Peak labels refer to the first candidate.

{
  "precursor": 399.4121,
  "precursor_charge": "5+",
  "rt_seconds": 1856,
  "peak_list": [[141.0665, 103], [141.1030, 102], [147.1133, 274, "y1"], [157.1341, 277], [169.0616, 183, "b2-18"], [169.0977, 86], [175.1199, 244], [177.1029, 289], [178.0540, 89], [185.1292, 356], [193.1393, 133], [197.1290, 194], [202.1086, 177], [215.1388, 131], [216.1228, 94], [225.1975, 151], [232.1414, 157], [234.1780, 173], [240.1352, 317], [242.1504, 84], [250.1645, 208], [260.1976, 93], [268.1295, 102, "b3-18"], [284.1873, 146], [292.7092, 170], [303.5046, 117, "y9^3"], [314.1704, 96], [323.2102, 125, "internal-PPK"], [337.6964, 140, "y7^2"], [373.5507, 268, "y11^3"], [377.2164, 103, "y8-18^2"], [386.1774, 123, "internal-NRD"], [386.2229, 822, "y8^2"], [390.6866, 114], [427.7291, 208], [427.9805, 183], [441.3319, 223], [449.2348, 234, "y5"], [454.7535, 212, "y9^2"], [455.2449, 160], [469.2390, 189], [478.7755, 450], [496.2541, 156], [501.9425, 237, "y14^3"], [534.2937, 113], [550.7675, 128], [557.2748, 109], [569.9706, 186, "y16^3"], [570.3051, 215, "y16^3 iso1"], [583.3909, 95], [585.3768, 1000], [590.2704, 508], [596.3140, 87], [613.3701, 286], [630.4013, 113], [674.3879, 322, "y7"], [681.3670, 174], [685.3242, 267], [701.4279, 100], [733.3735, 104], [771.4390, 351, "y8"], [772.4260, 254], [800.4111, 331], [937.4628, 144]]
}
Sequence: EGVGFNRDPIHPPKGSGTK, probability 90%
Source protein: Cytochrome c oxidase subunit Vb (COX5b, D8LFS3)
Position in protein: 64-82
Taxon: Ectocarpus siliculosus
Precursor neutral mass: 1992.024 Da
Residues the ladder does not order: E1-V3, G4-F5, N6-D8, P9-I10, P13-K14, G15-T18

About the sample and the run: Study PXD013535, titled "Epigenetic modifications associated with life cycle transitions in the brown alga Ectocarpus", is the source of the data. Taxon: Ectocarpus siliculosus. The sample: strain: Ec32; material: histones from isolated nuclei; extract: acid-extracted histones, SDS-PAGE gel band, protease digest. Protease used: trypsin. Spectra were acquired by HCD fragmentation; the instrument was Q Exactive HF-X.